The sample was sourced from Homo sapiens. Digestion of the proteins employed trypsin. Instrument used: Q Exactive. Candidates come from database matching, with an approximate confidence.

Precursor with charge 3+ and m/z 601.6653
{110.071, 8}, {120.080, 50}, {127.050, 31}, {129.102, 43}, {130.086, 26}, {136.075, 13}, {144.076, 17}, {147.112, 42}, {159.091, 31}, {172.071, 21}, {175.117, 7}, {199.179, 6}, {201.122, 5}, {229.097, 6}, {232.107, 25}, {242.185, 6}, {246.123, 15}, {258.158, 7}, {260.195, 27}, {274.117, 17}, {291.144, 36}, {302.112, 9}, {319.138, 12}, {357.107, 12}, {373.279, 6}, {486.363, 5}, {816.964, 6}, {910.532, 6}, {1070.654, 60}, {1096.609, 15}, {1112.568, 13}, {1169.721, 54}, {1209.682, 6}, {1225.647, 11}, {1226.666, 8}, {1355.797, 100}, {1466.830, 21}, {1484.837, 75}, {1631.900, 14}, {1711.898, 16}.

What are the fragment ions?
y1 147.112
y2 260.195
y3 373.279
y4 486.363
y9 1070.654
y10 1169.721
y11 1355.797
y12 1484.837
y13 1631.900
b1 172.071
b2 319.138
y1-H2O 129.102
y1-NH3 130.086
y2-H2O 242.185
y12-H2O 1466.830
b2-NH3 302.112
a1 144.076
a2 291.144
Imm-F 120.080
Imm-W 159.091

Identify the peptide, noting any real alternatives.
* [+57.0215]-NFEWVAERVELLLK, highly likely